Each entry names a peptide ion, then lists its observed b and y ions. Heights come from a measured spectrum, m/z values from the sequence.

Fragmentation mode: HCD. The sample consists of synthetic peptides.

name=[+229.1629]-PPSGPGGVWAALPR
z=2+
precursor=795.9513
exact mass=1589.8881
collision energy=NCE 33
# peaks
    (175.119,23%) = y1+
    (272.172,63%) = y2+
    (327.223,22%) = b1+
    (385.256,13%) = y3+
    (424.276,3%) = b2+
    (456.293,15%) = y4+
    (511.308,23%) = b3+
    (527.330,10%) = y5+
    (632.844,6%) = y13++
    (713.409,13%) = y6+
    (722.403,6%) = b6+
    (779.425,16%) = b7+
    (812.478,4%) = y7+
    (869.499,6%) = y8+
    (878.493,60%) = b8+
    (926.521,4%) = y9+
    (1023.573,28%) = y10+
    (1064.573,11%) = b9+
    (1080.595,26%) = y11+
    (1135.610,16%) = b10+
    (1167.627,12%) = y12+
    (1206.647,36%) = b11+
    (1264.680,100%) = y13+
    (1319.731,37%) = b12+

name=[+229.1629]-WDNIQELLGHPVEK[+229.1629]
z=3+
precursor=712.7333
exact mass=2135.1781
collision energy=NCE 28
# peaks
    (351.223,17%) = y4++
    (376.276,6%) = y1+
    (416.250,2%) = b1+
    (419.753,20%) = y5++
    (448.264,13%) = y6++
    (504.806,5%) = y7++
    (505.318,8%) = y2+
    (531.276,5%) = b2+
    (561.348,6%) = y8++
    (604.387,6%) = y3+
    (625.869,1%) = y9++
    (645.319,2%) = b3+
    (701.440,100%) = y4+
    (718.380,56%) = b10++
    (758.403,5%) = b4+
    (766.907,2%) = b11++
    (803.462,3%) = y12++
    (816.441,2%) = b12++
    (838.498,3%) = y5+
    (860.975,1%) = y13++
    (880.962,2%) = b13++
    (886.462,2%) = b5+
    (895.520,7%) = y6+
    (1008.604,2%) = y7+
    (1015.505,7%) = b6+
    (1128.589,4%) = b7+
    (1241.673,5%) = b8+
    (1298.694,10%) = b9+

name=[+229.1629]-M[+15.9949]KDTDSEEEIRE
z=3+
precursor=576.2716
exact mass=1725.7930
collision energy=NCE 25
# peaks
    (148.060,9%) = y1+
    (253.154,13%) = b2++
    (304.162,28%) = y2+
    (310.667,48%) = b3++
    (361.191,71%) = b4++
    (417.246,24%) = y3+
    (418.705,100%) = b5++
    (446.206,9%) = y7++
    (462.221,20%) = b6++
    (505.301,26%) = b2+
    (526.742,27%) = b7++
    (546.288,29%) = y4+
    (554.244,10%) = y9++
    (591.263,14%) = b8++
    (620.328,19%) = b3+
    (655.785,17%) = b9++
    (675.331,81%) = y5+
    (721.375,13%) = b4+
    (790.377,11%) = b11++
    (804.373,40%) = y6+
    (836.402,12%) = b5+
    (891.405,68%) = y7+
    (1006.432,50%) = y8+

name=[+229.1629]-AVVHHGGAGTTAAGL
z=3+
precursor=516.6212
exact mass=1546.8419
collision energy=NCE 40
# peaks
    (132.102,91%) = y1+
    (189.123,100%) = y2+
    (260.160,8%) = y3+
    (301.207,13%) = b1+
    (318.705,5%) = b4++
    (387.235,36%) = b5++
    (400.276,34%) = b2+
    (415.745,45%) = b6++
    (444.256,70%) = b7++
    (479.775,65%) = b8++
    (499.344,65%) = b3+
    (508.285,79%) = b9++
    (558.809,19%) = b10++
    (609.333,23%) = b11++
    (636.403,92%) = b4+
    (644.852,12%) = b12++
    (680.370,3%) = b13++
    (708.881,1%) = b14++
    (773.462,16%) = b5+
    (830.483,3%) = b6+
    (887.505,1%) = b7+
    (958.542,1%) = b8+
    (1015.563,1%) = b9+

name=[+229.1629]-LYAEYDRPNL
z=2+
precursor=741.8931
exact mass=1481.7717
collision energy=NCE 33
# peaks
    (132.102,2%) = y1+
    (246.145,6%) = y2+
    (343.198,46%) = y3+
    (343.254,97%) = b1+
    (499.299,100%) = y4+
    (506.318,52%) = b2+
    (570.798,86%) = b7++
    (577.355,31%) = b3+
    (614.326,5%) = y5+
    (676.346,13%) = b9++
    (706.397,62%) = b4+
    (777.389,35%) = y6+
    (869.461,21%) = b5+
    (906.432,14%) = y7+
    (977.469,28%) = y8+
    (984.488,62%) = b6+
    (1140.532,64%) = y9+

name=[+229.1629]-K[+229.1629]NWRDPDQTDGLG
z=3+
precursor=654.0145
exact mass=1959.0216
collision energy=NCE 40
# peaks
    (189.123,26%) = y2+
    (294.218,5%) = b1++
    (351.239,5%) = b2++
    (444.279,6%) = b3++
    (522.329,14%) = b4++
    (579.843,73%) = b5++
    (587.428,8%) = b1+
    (628.369,8%) = b6++
    (685.883,100%) = b7++
    (701.471,5%) = b2+
    (749.912,20%) = b8++
    (800.436,8%) = b9++
    (857.949,68%) = b10++
    (886.460,38%) = b11++

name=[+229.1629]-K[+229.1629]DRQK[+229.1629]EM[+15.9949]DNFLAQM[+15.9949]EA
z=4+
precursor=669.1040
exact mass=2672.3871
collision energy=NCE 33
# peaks
    (219.098,5%) = y2+
    (351.731,3%) = b2++
    (366.133,15%) = y3+
    (491.643,3%) = b6+++
    (494.192,2%) = y4+
    (578.997,17%) = b8+++
    (617.012,8%) = b9+++
    (666.034,42%) = b10+++
    (702.455,3%) = b2+
    (703.729,70%) = b11+++
    (727.408,100%) = b12+++
    (770.094,83%) = b13+++
    (819.106,10%) = b14+++
    (925.014,3%) = b9++
    (998.548,3%) = b10++
    (1055.090,3%) = b11++
    (1090.609,3%) = b12++

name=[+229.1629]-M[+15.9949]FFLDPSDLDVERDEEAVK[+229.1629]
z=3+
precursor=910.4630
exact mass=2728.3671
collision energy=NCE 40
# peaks
    (376.276,100%) = y1+
    (377.206,19%) = b1+
    (475.344,31%) = y2+
    (524.274,10%) = b2+
    (538.301,15%) = y7++
    (546.381,42%) = y3+
    (602.822,4%) = y8++
    (652.356,54%) = y9++
    (671.342,9%) = b3+
    (675.424,17%) = y4+
    (709.870,3%) = y10++
    (766.412,32%) = y11++
    (804.466,20%) = y5+
    (823.925,4%) = y12++
    (899.453,16%) = b5+
    (915.968,69%) = y14++
    (919.493,23%) = y6+
    (1177.557,4%) = b18++
    (1303.706,7%) = y9+
    (1531.817,3%) = y11+
    (1830.928,5%) = y14+

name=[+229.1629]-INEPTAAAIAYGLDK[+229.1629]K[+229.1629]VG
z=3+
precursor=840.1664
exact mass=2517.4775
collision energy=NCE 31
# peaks
    (343.254,29%) = b1+
    (445.315,100%) = y4++
    (457.297,7%) = b2+
    (502.829,8%) = y5++
    (532.366,7%) = y3+
    (559.371,6%) = y6++
    (586.340,47%) = b3+
    (587.882,16%) = y7++
    (669.413,23%) = y8++
    (704.932,17%) = y9++
    (761.474,12%) = y10++
    (784.440,5%) = b5+
    (796.992,8%) = y11++
    (832.511,8%) = y12++
    (855.477,13%) = b6+
    (868.030,6%) = y13++
    (889.624,9%) = y4+
    (926.514,11%) = b7+
    (967.080,49%) = y15++
    (994.067,8%) = b15++
    (997.552,29%) = b8+
    (1004.650,10%) = y5+
    (1031.601,9%) = y16++
    (1088.623,28%) = y17++
    (1110.636,11%) = b9+
    (1117.734,5%) = y6+
    (1174.756,23%) = y7+
    (1181.673,85%) = b10+
    (1337.819,17%) = y8+
    (1344.736,3%) = b11+
    (1408.856,11%) = y9+
    (1521.940,6%) = y10+
    (1592.978,3%) = y11+

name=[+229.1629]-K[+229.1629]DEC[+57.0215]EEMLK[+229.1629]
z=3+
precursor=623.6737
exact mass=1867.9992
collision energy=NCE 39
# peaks
    (294.218,8%) = b1++
    (351.731,98%) = b2++
    (376.276,75%) = y1+
    (416.252,29%) = b3++
    (489.360,45%) = y2+
    (496.268,18%) = b4++
    (519.762,1%) = y6++
    (560.789,45%) = b5++
    (587.428,4%) = b1+
    (620.400,33%) = y3+
    (625.310,100%) = b6++
    (690.831,35%) = b7++
    (702.455,11%) = b2+
    (747.373,11%) = b8++
    (749.443,21%) = y4+
    (831.498,3%) = b3+
    (878.485,8%) = y5+
    (1038.516,7%) = y6+
    (1120.571,4%) = b5+
    (1167.559,8%) = y7+
    (1249.614,6%) = b6+
    (1282.586,4%) = y8+
    (1380.654,4%) = b7+

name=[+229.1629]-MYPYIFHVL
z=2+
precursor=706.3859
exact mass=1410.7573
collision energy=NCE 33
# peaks
    (231.170,5%) = y2+
    (361.211,11%) = b1+
    (368.229,27%) = y3+
    (515.298,6%) = y4+
    (524.274,31%) = b2+
    (526.284,1%) = y8++
    (591.304,67%) = b7++
    (621.327,2%) = b3+
    (640.839,18%) = b8++
    (784.390,47%) = b4+
    (888.498,2%) = y7+
    (897.474,73%) = b5+
    (1044.543,100%) = b6+
    (1181.602,2%) = b7+

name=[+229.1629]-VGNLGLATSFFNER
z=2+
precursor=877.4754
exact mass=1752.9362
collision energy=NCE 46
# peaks
    (175.119,76%) = y1+
    (304.162,13%) = y2+
    (329.239,41%) = b1+
    (386.260,32%) = b2+
    (418.204,8%) = y3+
    (500.303,75%) = b3+
    (565.273,10%) = y4+
    (613.387,23%) = b4+
    (670.409,100%) = b5+
    (712.341,5%) = y5+
    (783.493,36%) = b6+
    (799.373,7%) = y6+
    (854.530,18%) = b7+
    (900.421,4%) = y7+
    (955.577,6%) = b8+
    (971.458,5%) = y8+
    (1042.609,3%) = b9+
    (1084.542,3%) = y9+
    (1141.564,6%) = y10+
    (1254.648,1%) = y11+
    (1425.712,3%) = y13+

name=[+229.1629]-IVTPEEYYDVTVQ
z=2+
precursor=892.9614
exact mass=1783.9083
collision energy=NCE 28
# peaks
    (147.076,47%) = y1+
    (246.145,29%) = y2+
    (347.193,12%) = y3+
    (442.323,9%) = b2+
    (543.370,38%) = b3+
    (769.466,16%) = b5+
    (898.508,100%) = b6+
    (1061.572,76%) = b7+
    (1224.635,24%) = b8+
    (1339.662,39%) = b9+
    (1438.730,23%) = b10+
    (1539.778,12%) = b11+

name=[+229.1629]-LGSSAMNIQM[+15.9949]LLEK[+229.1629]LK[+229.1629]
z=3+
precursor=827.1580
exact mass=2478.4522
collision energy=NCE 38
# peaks
    (343.254,30%) = b1+
    (376.276,67%) = y1+
    (400.276,18%) = b2+
    (423.812,15%) = y3++
    (487.308,17%) = b3+
    (488.334,6%) = y4++
    (489.360,28%) = y2+
    (544.876,10%) = y5++
    (574.340,26%) = b4+
    (601.418,10%) = y6++
    (645.377,63%) = b5+
    (776.417,42%) = b6+
    (846.618,22%) = y3+
    (890.460,100%) = b7+
    (996.057,2%) = b14++
    (1003.544,33%) = b8+
    (1069.110,2%) = y15++
    (1088.744,27%) = y5+
    (1131.603,28%) = b9+
    (1201.828,14%) = y6+